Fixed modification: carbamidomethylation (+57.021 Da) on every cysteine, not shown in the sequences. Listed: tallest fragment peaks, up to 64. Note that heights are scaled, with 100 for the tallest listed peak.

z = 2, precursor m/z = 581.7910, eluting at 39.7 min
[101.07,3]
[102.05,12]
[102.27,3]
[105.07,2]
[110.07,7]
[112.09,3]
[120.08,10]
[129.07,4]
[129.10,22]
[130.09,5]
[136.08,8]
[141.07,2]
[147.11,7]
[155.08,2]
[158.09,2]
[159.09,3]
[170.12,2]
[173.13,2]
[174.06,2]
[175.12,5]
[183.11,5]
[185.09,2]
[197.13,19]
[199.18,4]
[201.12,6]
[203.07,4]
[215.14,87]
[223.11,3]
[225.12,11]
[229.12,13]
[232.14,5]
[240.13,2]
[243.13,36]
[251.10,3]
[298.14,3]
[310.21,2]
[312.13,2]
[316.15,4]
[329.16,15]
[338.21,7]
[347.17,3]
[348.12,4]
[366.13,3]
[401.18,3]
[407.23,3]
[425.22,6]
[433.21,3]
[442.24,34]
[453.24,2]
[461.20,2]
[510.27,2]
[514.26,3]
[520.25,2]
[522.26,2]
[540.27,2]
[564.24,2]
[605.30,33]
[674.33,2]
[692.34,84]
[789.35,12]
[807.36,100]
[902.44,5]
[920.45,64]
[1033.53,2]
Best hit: ELLDSYID[Dehydrated]GR
ID confidence: 0.90
Molecular formula: C51H79N13O18 | Calculated monoisotopic mass: 1161.5666 Da | Intensity explained: 81% | Bond coverage: 9 of 9 | Protein match: Prothrombin (F2, P19221) | Protein positions: 351-360 | Protein's organism: Mus musculus | Observed mass: 1161.567 Da | Residues whose order the peaks leave open: none
Matched peaks:
  175.12 y1
  232.14 y2
  329.16 y3
  442.24 y4
  605.30 y5
  692.34 y6
  807.36 y7
  920.45 y8
  1033.53 y9
  243.13 b2
  158.09 y1-NH3
  312.13 y3-NH3
  425.22 y4-NH3
  674.33 y6-H2O
  789.35 y7-H2O
  902.44 y8-H2O
  225.12 b2-H2O
  338.21 b3-H2O
  453.24 b4-H2O
  540.27 b5-H2O
  102.05 a1
  215.14 a2
  201.12 internal LD-CO
  203.07 internal DS
  223.11 internal SY-CO
  229.12 internal LD
  251.10 internal SY
  298.14 internal LDS-H2O
  316.15 internal LDS
  348.12 internal DSY-H2O
  366.13 internal DSY
  461.20 internal SYID[Dehydrated]
  112.09 immonium R-NH3
  136.08 immonium Y

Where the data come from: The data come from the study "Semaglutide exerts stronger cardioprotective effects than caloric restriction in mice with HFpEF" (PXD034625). Source species: Mus musculus. Recorded for this sample: material: blood plasma. Protein cleavage by trypsin. Spectra were acquired by HCD fragmentation.